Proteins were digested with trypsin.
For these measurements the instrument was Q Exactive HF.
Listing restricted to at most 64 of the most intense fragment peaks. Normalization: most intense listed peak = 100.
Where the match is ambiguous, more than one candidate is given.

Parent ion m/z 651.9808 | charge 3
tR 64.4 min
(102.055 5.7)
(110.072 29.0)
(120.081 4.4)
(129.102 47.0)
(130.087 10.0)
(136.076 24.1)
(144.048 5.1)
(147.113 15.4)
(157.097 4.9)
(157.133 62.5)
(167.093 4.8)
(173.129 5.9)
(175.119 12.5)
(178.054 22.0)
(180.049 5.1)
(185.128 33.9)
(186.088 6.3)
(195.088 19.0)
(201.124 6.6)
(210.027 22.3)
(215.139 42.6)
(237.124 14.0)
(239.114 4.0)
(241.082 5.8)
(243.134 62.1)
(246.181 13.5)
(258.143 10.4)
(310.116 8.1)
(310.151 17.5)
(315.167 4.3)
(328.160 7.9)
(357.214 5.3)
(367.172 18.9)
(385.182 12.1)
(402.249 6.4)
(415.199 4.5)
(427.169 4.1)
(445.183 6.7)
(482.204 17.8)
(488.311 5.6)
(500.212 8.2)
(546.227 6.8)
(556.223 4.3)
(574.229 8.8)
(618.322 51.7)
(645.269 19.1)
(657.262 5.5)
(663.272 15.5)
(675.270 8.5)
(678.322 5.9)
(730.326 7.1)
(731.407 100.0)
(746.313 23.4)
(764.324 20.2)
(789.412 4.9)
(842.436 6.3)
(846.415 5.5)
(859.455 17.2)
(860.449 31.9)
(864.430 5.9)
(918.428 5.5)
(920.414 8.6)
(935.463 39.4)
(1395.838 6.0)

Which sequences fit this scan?
KYSQGNVSAVGVTYDGHTA
Assignment confidence: 99%

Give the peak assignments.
{"935.463": "b9", "110.072": "Imm-H", "136.076": "Imm-Y", "746.313": "y7-H2O", "764.324": "y7", "645.269": "y6-H2O", "367.172": "y4-H2O", "482.204": "y5-H2O", "310.151": "y3-H2O", "663.272": "y6", "385.182": "y4", "258.143": "int. VSA", "920.414": "y9", "500.212": "y5", "310.116": "int. DGH", "328.160": "y3", "678.322": "b6", "864.430": "b8", "846.415": "b8-H2O", "918.428": "b9-NH3", "357.214": "int. VSAV", "315.167": "int. SAVG"}

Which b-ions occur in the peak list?
b6, b8 and b9.

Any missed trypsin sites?
1 altogether: after K1.

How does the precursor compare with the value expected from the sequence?
Error -1.1 ppm vs. calculated m/z 651.9815.